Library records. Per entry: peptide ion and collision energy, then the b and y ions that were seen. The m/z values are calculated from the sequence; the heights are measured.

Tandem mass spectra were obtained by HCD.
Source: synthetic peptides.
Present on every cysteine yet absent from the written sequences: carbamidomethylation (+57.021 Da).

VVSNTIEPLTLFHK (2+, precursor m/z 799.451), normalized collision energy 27
147.113   8 y1
199.144   33 b2
284.172   16 y2
286.176   11 b3
431.240   20 y3
501.267   10 b5
544.324   8 y4
614.351   11 b6
700.383   38 y12²⁺
743.393   8 b7
855.509   100 y7
984.551   72 y8
1097.635   35 y9
1198.683   17 y10
1312.726   9 y11
1399.758   37 y12

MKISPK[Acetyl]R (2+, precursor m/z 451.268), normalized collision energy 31
175.119   8 y1
260.143   18 b2
345.224   1 y2
373.227   19 b3
385.748   13 y6²⁺
442.277   20 y3
529.309   64 y4
642.393   100 y5
770.488   12 y6

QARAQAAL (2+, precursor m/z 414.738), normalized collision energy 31
132.102   56 y1
200.103   10 b2
203.139   22 y2
214.124   6 b4²⁺
278.154   11 b5²⁺
313.672   12 b6²⁺
356.204   14 b3
427.241   12 b4
555.300   52 b5
626.337   100 b6
629.373   9 y6
697.374   54 b7

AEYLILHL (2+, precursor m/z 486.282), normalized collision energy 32
132.102   17 y1
201.087   64 b2
269.161   100 y2
364.150   15 b3
382.245   39 y3
386.242   2 y6²⁺
477.234   3 b4
495.329   43 y4
608.413   34 y5
771.476   42 y6
900.519   4 y7

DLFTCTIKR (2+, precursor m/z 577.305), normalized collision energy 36
175.119   27 y1
229.118   37 b2
303.214   7 y2
339.192   8 y5²⁺
376.187   6 b3
389.716   22 y6²⁺
416.298   8 y3
463.250   22 y7²⁺
477.234   3 b4
517.346   23 y4
519.792   4 y8²⁺
677.376   61 y5
778.424   100 y6
925.492   78 y7